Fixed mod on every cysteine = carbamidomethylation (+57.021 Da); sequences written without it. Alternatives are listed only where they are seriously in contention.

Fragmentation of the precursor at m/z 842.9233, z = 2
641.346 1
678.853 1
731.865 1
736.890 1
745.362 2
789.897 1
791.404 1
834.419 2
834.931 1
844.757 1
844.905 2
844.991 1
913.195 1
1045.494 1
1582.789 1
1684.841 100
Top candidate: PVTEK(+86.04)DLAEDAPWK, 35%; PVTEKDLAEDAPWK(+86.04), 5%; something unlisted, 60%
These differ only in where the modification sits.
Neutral mass: 1683.832 Da
Labelled peaks, assuming the first: 745.362 y6 | 641.346 b5 | 834.419 precursor-NH3++ | 1684.841 precursor

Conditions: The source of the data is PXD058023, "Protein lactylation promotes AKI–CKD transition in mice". The sample originates from Mus musculus. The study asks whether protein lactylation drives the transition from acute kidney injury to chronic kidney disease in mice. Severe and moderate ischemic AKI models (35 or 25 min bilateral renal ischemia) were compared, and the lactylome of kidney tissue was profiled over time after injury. Sample details: material: kidney. The protease used was trypsin. The instrument in this experiment was timsTOF Pro. Charge deconvolution was applied to those fragments whose charge was readable.